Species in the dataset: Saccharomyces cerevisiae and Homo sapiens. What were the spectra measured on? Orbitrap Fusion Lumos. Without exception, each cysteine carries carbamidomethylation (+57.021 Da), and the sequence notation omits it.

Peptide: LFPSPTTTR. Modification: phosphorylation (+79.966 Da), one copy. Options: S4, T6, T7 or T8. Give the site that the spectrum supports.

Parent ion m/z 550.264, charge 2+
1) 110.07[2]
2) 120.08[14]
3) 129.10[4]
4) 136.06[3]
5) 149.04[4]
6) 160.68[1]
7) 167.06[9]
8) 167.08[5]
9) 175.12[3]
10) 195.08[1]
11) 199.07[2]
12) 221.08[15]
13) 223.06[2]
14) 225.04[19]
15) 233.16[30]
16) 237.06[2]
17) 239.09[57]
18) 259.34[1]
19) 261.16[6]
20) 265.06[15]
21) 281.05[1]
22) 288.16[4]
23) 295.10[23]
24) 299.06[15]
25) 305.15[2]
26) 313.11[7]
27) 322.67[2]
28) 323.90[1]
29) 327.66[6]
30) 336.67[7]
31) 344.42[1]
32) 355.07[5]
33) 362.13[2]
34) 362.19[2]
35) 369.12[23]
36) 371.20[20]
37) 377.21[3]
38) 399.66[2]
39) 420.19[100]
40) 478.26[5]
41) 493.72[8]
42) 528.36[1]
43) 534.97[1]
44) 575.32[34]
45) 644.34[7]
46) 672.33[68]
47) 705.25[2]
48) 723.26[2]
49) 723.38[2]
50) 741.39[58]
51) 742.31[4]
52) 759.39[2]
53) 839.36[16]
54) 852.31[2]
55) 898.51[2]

The site of modification is S4; the peptide is LFPS[Phospho]PTTTR. When tested against y5 2+ at 288.16, y4 at 478.26 and y5 at 575.32, the placement at S4 holds and the placement at T6 does not. Judged by y5 2+ at 288.16, y4 at 478.26 and y5 at 575.32, the fit is to S4 and not to T7. S4 fits y5 2+ at 288.16, y4 at 478.26 and y5 at 575.32; the alternative, T8, fails to.

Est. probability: 99%
Peak annotations:
- y1, 175.12
- y3, 377.21
- y4, 478.26
- y5, 575.32
- y5 2+, 288.16
- y6, 742.31
- y7, 839.36
- y7 2+, 420.19
- y8 2+, 493.72
- b2, 261.16
- y6-H3PO4, 644.34
- y6-H3PO4 2+, 322.67
- y7-H3PO4, 741.39
- y7-H3PO4 2+, 371.20
- a2, 233.16
- int PS[Phospho]-CO, 237.06
- int PS[Phospho], 265.06
- imm(F), 120.08